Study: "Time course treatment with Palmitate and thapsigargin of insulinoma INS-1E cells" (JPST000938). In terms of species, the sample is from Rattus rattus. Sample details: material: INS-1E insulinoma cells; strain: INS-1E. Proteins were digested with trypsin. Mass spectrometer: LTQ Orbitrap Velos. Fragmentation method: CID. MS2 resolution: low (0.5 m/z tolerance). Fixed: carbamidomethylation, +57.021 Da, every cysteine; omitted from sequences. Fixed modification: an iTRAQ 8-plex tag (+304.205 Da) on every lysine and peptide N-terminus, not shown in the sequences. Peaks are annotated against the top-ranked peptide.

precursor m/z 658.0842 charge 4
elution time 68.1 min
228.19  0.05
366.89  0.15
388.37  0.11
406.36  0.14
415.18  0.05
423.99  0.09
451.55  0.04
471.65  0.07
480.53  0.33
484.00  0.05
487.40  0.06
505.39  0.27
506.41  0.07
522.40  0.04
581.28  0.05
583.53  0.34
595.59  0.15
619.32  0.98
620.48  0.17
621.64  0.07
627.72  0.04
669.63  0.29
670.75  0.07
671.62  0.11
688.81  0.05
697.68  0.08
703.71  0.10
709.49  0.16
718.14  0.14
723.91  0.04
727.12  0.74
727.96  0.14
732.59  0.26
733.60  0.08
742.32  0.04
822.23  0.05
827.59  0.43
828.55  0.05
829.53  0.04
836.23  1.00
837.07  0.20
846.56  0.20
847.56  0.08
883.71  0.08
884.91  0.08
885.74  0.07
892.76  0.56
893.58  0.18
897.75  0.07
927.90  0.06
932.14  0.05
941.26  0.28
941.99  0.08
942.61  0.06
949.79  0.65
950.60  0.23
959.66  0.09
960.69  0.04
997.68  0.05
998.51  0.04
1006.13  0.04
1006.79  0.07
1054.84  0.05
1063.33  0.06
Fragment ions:
583.53	y9++
669.63	y11++
727.12	y12++
836.23	y13++
892.76	y14++
595.59	y14+++
949.79	y15++
1006.13	y16++
406.36	b1+
505.39	b2+
732.59	b4+
366.89	b4++
846.56	b5+
423.99	b5++
959.66	b6+
480.53	b6++
697.68	b9++
487.40	b2-H2O+
942.61	b6-NH3+
723.91	b10-H2O++
506.41	b2+ M+1
733.60	b4+ M+1
847.56	b5+ M+1
960.69	b6+ M+1
Shortlist:
1. TVNLNLW(diox)DTAGQEEYDRLR, probable, 90%
Modifications: dioxidation on W7
Chemical formula: C106[13C]7H177N32[15N]O39
Precursor mass error: -0.4 ppm
Share of listed intensity explained: 55%